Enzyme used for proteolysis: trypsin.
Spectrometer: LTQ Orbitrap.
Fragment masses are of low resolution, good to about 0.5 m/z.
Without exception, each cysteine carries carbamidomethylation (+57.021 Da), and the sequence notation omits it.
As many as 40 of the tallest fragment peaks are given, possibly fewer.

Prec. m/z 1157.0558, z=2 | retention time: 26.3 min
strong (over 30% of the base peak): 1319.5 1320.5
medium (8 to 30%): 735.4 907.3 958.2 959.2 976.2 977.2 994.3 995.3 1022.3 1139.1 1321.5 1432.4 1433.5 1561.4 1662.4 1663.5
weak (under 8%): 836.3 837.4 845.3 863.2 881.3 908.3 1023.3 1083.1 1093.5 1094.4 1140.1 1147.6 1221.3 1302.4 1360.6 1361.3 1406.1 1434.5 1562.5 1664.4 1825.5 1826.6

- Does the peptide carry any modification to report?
  No, nothing to report.

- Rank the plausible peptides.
  WSTLYTELPEADATGNFELR (prob. 0.99)

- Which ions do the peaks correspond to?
  y6 at 735.4, y7 at 836.3, y8 at 907.3, y9 at 1022.3, y10 at 1093.5, y12 at 1319.5, y13 at 1432.4, y14 at 1561.4, y15 at 1662.4, y16 at 1825.5, b7 at 881.3, b8 at 994.3, y12-NH3 at 1302.4, b7-H2O at 863.2, b8-H2O at 976.2, y7 isotope at 837.4, y8 isotope at 908.3, b8-H2O isotope at 977.2, b8 isotope at 995.3, y9 isotope at 1023.3, y12 isotope at 1320.5, y13 isotope at 1433.5, y14 isotope at 1562.5, y15 isotope at 1663.5, y16 isotope at 1826.6

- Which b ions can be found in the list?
  b7 and b8.